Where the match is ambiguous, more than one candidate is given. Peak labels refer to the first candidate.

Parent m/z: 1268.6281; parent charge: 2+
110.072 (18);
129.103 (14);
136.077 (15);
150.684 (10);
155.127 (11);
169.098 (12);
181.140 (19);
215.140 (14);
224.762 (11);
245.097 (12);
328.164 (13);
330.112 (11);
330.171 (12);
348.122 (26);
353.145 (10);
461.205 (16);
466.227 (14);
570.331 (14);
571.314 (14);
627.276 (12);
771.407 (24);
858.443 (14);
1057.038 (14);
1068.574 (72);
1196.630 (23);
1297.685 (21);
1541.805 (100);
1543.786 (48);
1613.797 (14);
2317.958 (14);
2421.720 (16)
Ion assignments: 169.098 = internal AP, 181.140 = y1, 215.140 = internal IT, 330.112 = b3-18, 348.122 = b3, 461.205 = b4, 570.331 = y4, 771.407 = y6, 858.443 = y7, 1068.574 = y9, 1196.630 = y10, 1297.685 = y11, 1541.805 = y13
Suggested sequence: MSEITTSSSAPFTQPLSSNEIFR(+6.02) (confidence 90%)
Mods: a heavy SILAC label on R23
Mass error: +6.2 ppm
Backbone bonds with an ion: 10 of 22
Precursor neutral mass: 2535.242 Da
Order taken from the database: M1-E3, T5-A10, P11-F12, P15-L16, S18-N19, E20-F22

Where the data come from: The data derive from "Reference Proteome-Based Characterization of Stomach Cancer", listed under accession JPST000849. Derived from Homo sapiens. Conditions of this sample: strain: SNU-16; material: cells; health: stomach cancer; fraction: fraction 6. The proteins were cleaved with trypsin. Note that the data were acquired on Q Exactive with HCD fragmentation.